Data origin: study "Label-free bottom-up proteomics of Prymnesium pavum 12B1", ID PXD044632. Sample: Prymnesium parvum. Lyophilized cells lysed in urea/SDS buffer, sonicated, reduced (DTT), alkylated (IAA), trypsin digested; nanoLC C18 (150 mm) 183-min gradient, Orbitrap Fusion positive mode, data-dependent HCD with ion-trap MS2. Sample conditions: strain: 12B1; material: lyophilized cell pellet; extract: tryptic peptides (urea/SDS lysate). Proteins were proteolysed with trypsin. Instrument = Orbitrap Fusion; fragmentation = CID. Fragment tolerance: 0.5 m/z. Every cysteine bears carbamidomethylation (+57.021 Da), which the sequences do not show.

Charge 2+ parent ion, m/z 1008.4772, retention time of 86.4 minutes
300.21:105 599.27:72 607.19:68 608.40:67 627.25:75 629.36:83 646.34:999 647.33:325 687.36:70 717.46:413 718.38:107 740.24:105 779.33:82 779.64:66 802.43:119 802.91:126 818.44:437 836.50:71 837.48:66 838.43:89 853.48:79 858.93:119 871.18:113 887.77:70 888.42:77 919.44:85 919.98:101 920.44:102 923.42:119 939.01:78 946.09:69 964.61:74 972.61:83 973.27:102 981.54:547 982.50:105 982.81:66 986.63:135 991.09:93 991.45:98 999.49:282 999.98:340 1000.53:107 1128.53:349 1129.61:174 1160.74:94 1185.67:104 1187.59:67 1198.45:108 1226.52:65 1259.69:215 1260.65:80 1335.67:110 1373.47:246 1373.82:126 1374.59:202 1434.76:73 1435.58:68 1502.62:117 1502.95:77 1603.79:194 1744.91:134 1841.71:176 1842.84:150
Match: IGEITENMFYTAPMKDR, 99%
Molecular formula: C88H138N22O28S2 | Theoretical neutral mass: 2014.9492 Da | Mass error: -4.7 ppm | Share of listed intensity explained: 62% | From protein: Uncharacterized protein (AB1Y20_020492, A0AB34JZH5) | Protein positions: 197-213 | Taxon: Prymnesium parvum | Residues the ladder does not order: I1-G2, P13-D16
Annotated peaks: 646.34 -> y5, 717.46 -> y6, 818.44 -> y7, 981.54 -> y8, 1128.53 -> y9, 1259.69 -> y10, 1373.47 -> y11, 687.36 -> y11 2+, 1502.62 -> y12, 1603.79 -> y13, 802.43 -> y13 2+, 858.93 -> y14 2+, 923.42 -> y15 2+, 300.21 -> b3, 888.42 -> b8, 1198.45 -> b10, 1841.71 -> b16, 629.36 -> y5-NH3, 964.61 -> y8-NH3, 740.24 -> b7-NH3, 999.49 -> parent-H2O 2+, 647.33 -> y5 M+1, 718.38 -> y6 M+1, 982.50 -> y8 M+1, 1129.61 -> y9 M+1, 1260.65 -> y10 M+1, 1842.84 -> b16 M+1